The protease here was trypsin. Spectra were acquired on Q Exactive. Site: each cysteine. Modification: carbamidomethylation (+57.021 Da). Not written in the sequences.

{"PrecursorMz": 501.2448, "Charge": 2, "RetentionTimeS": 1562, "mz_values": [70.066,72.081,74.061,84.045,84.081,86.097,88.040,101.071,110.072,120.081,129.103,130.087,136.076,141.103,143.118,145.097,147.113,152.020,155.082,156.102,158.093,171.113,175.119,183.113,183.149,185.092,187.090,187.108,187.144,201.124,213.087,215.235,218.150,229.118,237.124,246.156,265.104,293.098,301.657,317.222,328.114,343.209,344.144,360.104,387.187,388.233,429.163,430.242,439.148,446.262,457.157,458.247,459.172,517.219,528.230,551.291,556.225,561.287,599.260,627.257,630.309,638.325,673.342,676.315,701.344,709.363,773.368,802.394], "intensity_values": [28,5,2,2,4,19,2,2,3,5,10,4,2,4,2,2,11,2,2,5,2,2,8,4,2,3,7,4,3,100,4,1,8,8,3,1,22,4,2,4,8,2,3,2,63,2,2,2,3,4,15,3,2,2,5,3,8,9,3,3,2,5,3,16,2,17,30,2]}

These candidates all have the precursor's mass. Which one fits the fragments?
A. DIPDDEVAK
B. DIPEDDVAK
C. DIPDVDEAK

Candidate A: DIPDDEVAK. Matched ions (b and y): 10 for A, 7 for B and 7 for C.

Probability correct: 99%
Fragment ions: 70.066: immonium P; 72.081: immonium V; 84.045: immonium E-H2O; 84.081: immonium K-NH3; 86.097: immonium L/I; 88.040: a1; 129.103: y1-H2O; 130.087: y1-NH3; 143.118: int VA-CO; 147.113: y1; 171.113: int VA; 185.092: int PD-CO; 201.124: a2; 213.087: int PD; 218.150: y2; 229.118: b2; 317.222: y3; 328.114: int PDD; 344.144: int DEV; 360.104: int DDE; 387.187: y7++; 446.262: y4; 457.157: int PDDE; 459.172: int DDEV; 528.230: a5; 556.225: b5; 561.287: y5; 676.315: y6; 773.368: y7